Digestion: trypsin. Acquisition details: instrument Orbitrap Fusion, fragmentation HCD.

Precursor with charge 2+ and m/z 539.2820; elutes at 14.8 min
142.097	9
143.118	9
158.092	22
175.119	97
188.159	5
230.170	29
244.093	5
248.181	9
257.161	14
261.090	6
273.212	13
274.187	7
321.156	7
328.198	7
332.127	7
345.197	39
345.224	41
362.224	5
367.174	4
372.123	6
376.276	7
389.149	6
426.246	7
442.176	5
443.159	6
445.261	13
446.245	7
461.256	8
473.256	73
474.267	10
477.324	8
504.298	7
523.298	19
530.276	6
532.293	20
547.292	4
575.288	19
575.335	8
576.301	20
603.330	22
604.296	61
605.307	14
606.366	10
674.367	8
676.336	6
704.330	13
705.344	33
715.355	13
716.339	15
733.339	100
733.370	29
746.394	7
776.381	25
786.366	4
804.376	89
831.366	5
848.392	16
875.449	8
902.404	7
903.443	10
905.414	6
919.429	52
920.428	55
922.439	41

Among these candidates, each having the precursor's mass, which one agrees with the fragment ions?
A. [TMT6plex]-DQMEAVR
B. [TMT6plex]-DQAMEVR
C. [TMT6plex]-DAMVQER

[TMT6plex]-DQMEAVR, labeled A.

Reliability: 99%
Assigned peaks: {"y1-NH3": 158.09, "y1": 175.12, "whole tag": 230.17, "y2-NH3": 257.16, "int(ME)": 261.09, "y2": 274.19, "y3-NH3": 328.20, "int(MEA)": 332.13, "b1": 345.20, "y3": 345.22, "int(QME)": 389.15, "a2": 445.26, "b2": 473.26, "y4": 474.27, "prec-H2O 2+": 530.28, "a3": 576.30, "b3": 604.30, "y5": 605.31, "a4": 705.34, "y6-H2O": 715.36, "y6-NH3": 716.34, "b4": 733.34, "y6": 733.37, "a5": 776.38, "b5-H2O": 786.37, "b5": 804.38, "a6": 875.45, "b6": 903.44}